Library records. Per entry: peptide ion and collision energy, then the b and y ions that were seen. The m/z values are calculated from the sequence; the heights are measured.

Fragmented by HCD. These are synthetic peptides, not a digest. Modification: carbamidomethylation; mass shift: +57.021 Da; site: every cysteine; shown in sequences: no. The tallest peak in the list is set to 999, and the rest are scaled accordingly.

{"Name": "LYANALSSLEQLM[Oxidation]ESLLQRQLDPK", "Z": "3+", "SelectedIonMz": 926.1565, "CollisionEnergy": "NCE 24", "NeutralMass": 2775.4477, "mz_values": [244.1656, 277.1547, 348.1918, 359.1925, 462.2347, 533.2719, 646.3559, 733.3879, 820.4199, 922.4827, 979.0248, 1022.5408, 1066.0568, 1122.5989, 1158.1174, 1215.1389, 1250.6575, 1267.1520], "intensity_values": [999, 566, 186, 30, 129, 309, 131, 39, 38, 170, 83, 250, 663, 371, 142, 142, 235, 44], "assignment": ["y2", "b2", "b3", "y3", "b4", "b5", "b6", "b7", "b8", "y15^2", "y16^2", "y17^2", "y18^2", "y19^2", "y20^2", "y21^2", "y22^2", "b22^2"]}

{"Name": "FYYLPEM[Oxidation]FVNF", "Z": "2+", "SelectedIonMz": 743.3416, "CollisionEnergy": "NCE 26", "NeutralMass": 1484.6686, "mz_values": [166.0863, 280.1292, 311.1390, 379.1976, 474.2024, 587.2864, 899.3968, 960.4172, 1012.4808, 1107.4856, 1206.5540], "intensity_values": [380, 609, 660, 55, 999, 146, 957, 200, 128, 273, 260], "assignment": ["y1", "y2", "b2", "y3", "b3", "b4", "y7", "b7", "y8", "b8", "b9"]}

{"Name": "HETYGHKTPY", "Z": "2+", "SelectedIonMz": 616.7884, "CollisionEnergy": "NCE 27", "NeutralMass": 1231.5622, "mz_values": [267.1088, 279.1339, 380.1816, 427.2012, 477.7250, 725.3002, 853.3951, 954.4428, 966.4680], "intensity_values": [136, 999, 178, 120, 244, 51, 220, 260, 68], "assignment": ["b2", "y2", "y3", "b7^2", "b8^2", "b6", "b7", "b8", "y8"]}

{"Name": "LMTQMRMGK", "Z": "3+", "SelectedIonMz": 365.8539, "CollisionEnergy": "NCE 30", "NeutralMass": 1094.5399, "mz_values": [147.1128, 204.1343, 335.1747, 375.6911, 426.2149, 491.2759, 491.7352, 605.2786, 622.3163, 750.3749, 851.4226], "intensity_values": [581, 149, 53, 132, 539, 221, 155, 71, 999, 761, 498], "assignment": ["y1", "y2", "y3", "y6^2", "y7^2", "y4", "y8^2", "b5", "y5", "y6", "y7"]}

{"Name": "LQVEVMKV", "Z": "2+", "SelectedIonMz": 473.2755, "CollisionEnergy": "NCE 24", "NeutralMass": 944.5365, "mz_values": [118.0863, 242.1499, 246.1812, 341.2183, 352.7042, 377.2217, 414.7360, 416.7335, 470.2609, 476.2901, 569.3293, 605.3327, 700.3698, 704.4011, 828.4648, 832.4597], "intensity_values": [30, 622, 100, 80, 10, 73, 34, 65, 36, 59, 43, 220, 81, 999, 24, 114], "assignment": ["y1", "b2", "y2", "b3", "y6^2", "y3", "b7^2", "y7^2", "b4", "y4", "b5", "y5", "b6", "y6", "b7", "y7"]}

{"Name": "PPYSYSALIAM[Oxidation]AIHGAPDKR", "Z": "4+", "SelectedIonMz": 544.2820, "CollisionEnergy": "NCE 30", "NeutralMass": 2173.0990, "mz_values": [175.1190, 258.1505, 303.2139, 322.1797, 322.1823, 358.1761, 371.1941, 390.7092, 394.8731, 432.5678, 445.2082, 447.2512, 470.2625, 482.7698, 515.2936, 556.2875, 586.3307, 591.8060, 608.2715, 643.3522, 648.3481, 695.3035, 704.8901, 740.4086, 766.3406, 780.4111, 879.4247, 893.4952, 964.5323, 992.5088], "intensity_values": [77, 14, 520, 13, 13, 64, 8, 82, 52, 102, 49, 31, 29, 61, 67, 227, 27, 999, 65, 143, 688, 121, 147, 31, 513, 163, 360, 25, 21, 18], "assignment": ["y1", "y4^2", "y2", "y6^2", "y9^3", "b3", "y10^3", "y7^2", "y11^3", "y12^3", "b4", "y8^2", "y13^3", "y9^2", "y4", "y10^2", "y5", "y11^2", "b5", "y6", "y12^2", "b6", "y13^2", "y14^2", "b7", "y7", "b8", "y8", "y9", "b9"]}

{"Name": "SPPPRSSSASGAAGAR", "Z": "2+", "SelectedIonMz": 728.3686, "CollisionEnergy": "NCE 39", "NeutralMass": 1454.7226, "mz_values": [175.1190, 185.0921, 587.7998, 636.3262, 684.8525, 921.4385, 1011.4854, 1082.5225, 1174.5923], "intensity_values": [859, 999, 254, 814, 437, 761, 269, 311, 330], "assignment": ["y1", "b2", "y13^2", "y14^2", "y15^2", "y11", "b11", "b12", "y13"]}

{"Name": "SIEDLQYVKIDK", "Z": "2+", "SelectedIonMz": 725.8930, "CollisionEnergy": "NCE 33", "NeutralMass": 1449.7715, "mz_values": [147.1128, 201.1234, 262.1397, 330.1660, 375.2238, 445.1929, 503.3188, 503.8002, 558.2770, 561.3137, 602.3872, 625.8350, 682.3770, 686.3356, 765.4505, 849.3989, 893.5091, 1006.5931, 1121.6201, 1189.6464, 1250.6627, 1304.6732], "intensity_values": [306, 999, 388, 175, 255, 428, 564, 64, 214, 81, 287, 235, 77, 47, 419, 75, 321, 211, 316, 45, 510, 53], "assignment": ["y1", "b2", "y2", "b3", "y3", "b4", "y4", "y8^2", "b5", "y9^2", "y5", "y10^2", "y11^2", "b6", "y6", "b7", "y7", "y8", "y9", "b10", "y10", "b11"]}

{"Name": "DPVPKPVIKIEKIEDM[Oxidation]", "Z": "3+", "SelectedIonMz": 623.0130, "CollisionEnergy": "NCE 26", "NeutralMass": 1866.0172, "mz_values": [166.0532, 213.0870, 281.0802, 312.1554, 447.2179, 487.8053, 511.2654, 544.3474, 567.8074, 608.8687, 617.3416, 651.3018, 665.8680, 729.9155, 733.4243, 778.4418, 780.3444, 793.9794, 827.9760, 846.5084, 851.4929, 893.4285, 974.6033, 1021.5234, 1330.7286], "intensity_values": [71, 96, 42, 165, 33, 11, 36, 24, 21, 18, 201, 16, 116, 19, 29, 999, 68, 52, 71, 58, 51, 109, 11, 28, 16], "assignment": ["y1", "b2", "y2", "b3", "y7^2", "b9^2", "y8^2", "b10^2", "y9^2", "b11^2", "y10^2", "y5", "y11^2", "y12^2", "b7", "y13^2", "y6", "b14^2", "y14^2", "b8", "b15^2", "y7", "b9", "y8", "y11"]}

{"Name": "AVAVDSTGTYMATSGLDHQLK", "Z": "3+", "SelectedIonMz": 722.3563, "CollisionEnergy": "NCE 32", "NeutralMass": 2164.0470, "mz_values": [147.1128, 171.1128, 242.1499, 525.3143, 810.4468, 811.8958, 855.4118, 897.4789, 912.9253, 962.4595, 997.9780, 998.5266, 1069.5636, 1200.6041, 1363.6675], "intensity_values": [99, 999, 568, 220, 115, 119, 103, 271, 205, 74, 103, 330, 434, 217, 222], "assignment": ["y1", "b2", "b3", "y4", "y7", "y15^2", "y16^2", "y8", "y17^2", "y18^2", "y19^2", "y9", "y10", "y11", "y12"]}

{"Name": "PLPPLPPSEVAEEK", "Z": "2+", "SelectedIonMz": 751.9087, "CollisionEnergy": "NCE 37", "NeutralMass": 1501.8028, "mz_values": [147.1128, 211.1441, 276.1554, 308.1969, 405.1980, 405.2496, 444.7191, 476.2351, 493.2455, 575.3035, 598.3139, 646.8403, 704.3461, 791.3781, 888.4309, 985.4836, 1098.5677, 1195.6205, 1292.6732], "intensity_values": [153, 327, 134, 314, 35, 105, 64, 103, 675, 79, 15, 475, 14, 58, 319, 999, 93, 125, 71], "assignment": ["y1", "b2", "y2", "b3", "y3", "b4", "y8^2", "y4", "y9^2", "y5", "y11^2", "y12^2", "y6", "y7", "y8", "y9", "y10", "y11", "y12"]}